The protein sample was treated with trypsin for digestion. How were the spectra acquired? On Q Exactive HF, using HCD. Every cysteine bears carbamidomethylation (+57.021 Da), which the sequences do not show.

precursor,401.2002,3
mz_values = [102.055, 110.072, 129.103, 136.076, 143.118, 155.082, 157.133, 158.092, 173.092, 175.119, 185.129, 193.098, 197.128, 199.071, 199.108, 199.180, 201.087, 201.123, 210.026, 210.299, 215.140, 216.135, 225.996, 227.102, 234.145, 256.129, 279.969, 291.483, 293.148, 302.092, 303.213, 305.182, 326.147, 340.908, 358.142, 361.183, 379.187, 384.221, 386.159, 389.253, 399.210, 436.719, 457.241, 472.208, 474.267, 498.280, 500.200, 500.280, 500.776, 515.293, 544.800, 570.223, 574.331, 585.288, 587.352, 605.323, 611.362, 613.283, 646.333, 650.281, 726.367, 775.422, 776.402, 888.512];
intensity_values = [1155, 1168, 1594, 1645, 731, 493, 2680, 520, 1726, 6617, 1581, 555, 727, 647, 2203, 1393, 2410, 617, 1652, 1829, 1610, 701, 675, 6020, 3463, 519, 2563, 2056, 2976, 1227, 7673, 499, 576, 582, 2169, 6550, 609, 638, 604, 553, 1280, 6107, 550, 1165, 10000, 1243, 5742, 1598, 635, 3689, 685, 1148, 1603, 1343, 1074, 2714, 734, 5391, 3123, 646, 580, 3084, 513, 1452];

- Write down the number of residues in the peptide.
  Its length is 10 residues.

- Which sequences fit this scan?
  ESIPEMPDKR (0.99)

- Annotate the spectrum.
  * 303.213 = y2
* 175.119 = y1
* 436.719 = y7(2+)
* 515.293 = y4
* 646.333 = y5
* 358.142 = internal PEM
* 291.483 = y7(3+)
* 102.055 = a1
* 570.223 = internal PEMPD
* 199.071 = b2-18
* 379.187 = y6-18(2+)
* 158.092 = y1-17